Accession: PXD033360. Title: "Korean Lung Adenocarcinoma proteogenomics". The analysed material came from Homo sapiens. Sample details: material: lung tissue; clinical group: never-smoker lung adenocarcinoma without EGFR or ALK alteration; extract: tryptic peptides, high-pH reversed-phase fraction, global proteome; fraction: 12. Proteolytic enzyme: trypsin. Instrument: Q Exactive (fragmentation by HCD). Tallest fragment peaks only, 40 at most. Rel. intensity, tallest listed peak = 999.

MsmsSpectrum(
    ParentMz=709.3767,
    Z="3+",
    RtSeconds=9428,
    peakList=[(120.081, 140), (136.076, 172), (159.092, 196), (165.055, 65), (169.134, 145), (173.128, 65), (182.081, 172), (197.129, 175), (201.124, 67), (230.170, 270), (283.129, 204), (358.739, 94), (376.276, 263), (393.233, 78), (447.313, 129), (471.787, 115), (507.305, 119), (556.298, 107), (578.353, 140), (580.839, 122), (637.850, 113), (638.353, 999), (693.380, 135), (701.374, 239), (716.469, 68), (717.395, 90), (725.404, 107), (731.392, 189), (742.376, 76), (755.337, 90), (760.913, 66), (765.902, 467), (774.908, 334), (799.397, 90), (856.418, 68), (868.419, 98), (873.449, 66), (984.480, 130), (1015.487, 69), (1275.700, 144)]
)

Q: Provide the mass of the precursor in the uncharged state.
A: 2125.108 Da, which is the difference m/z − 1.00728 multiplied by 3.

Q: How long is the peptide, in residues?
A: 14 residues in total.

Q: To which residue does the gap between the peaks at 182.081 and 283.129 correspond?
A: The peaks are 101.048 apart, matching threonine (T) with residue mass 101.048.

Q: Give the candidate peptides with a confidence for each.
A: (tmt)-K(tmt)EPEAFDWSPVVTY [0.99]

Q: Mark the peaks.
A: Imm-F 120.08, Imm-Y 136.08, Imm-W 159.09, internal PV-CO 169.13, internal VT-CO 173.13, y1 182.08, internal PV 197.13, internal VT 201.12, tag ion 230.17, y2 283.13, b2 2+ 358.74, b4 2+ 471.79, b5 2+ 507.31, b6 2+ 580.84, b7 2+ 638.35, b2 716.47, b8 2+ 731.39, b9-H2O 2+ 765.90, b9 2+ 774.91, b7 1275.70

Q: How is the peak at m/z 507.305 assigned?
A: m/z 507.305 is assigned as b5 2+, that is, the first 5 residues (KEPEA), charge 2+.

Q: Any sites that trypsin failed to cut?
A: Yes, 1; the enzyme did not cut after K1.